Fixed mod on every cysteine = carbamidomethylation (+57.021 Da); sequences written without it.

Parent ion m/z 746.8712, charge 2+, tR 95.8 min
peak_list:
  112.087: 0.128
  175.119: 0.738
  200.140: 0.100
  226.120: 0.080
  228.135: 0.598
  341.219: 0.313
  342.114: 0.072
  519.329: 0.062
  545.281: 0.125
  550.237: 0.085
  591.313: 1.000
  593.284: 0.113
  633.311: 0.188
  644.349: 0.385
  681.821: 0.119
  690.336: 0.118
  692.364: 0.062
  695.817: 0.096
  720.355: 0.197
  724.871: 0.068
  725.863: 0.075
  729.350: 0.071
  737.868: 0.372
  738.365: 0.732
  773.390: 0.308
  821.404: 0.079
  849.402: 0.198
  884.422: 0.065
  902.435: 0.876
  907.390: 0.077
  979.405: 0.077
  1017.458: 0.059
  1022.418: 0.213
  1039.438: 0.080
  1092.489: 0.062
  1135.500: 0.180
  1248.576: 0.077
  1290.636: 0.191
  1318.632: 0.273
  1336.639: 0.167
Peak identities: 175.119 -> y1, 545.281 -> y6, 644.349 -> y7, 773.390 -> y8, 902.435 -> y9, 1039.438 -> y10, 633.311 -> y12^2, 690.336 -> y13^2, 228.135 -> b2, 341.219 -> b3, 591.313 -> b5, 720.355 -> b6, 849.402 -> b7, 1318.632 -> b13, 884.422 -> y9-18, 1022.418 -> y10-17, 1135.500 -> y11-17, 1248.576 -> y12-17, 681.821 -> y13-17^2, 200.140 -> a2, 692.364 -> a6, 821.404 -> a7, 1290.636 -> a13, 737.868 -> parent-18^2, 738.365 -> parent-17^2, 112.087 -> imm R-17
Match: INLLDEEVGAGGQR plus a sodium ion in place of a proton (+21.982 Da), site not determined
Confidence: 90%
Could also be: none found
Neutral mass: 1491.728 Da

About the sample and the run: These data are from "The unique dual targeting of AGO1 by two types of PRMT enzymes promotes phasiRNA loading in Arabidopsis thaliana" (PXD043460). Taxonomy: Arabidopsis thaliana. Recorded for this sample: extract: in-gel trypsin digest. Digest: trypsin. Data were collected on Q Exactive.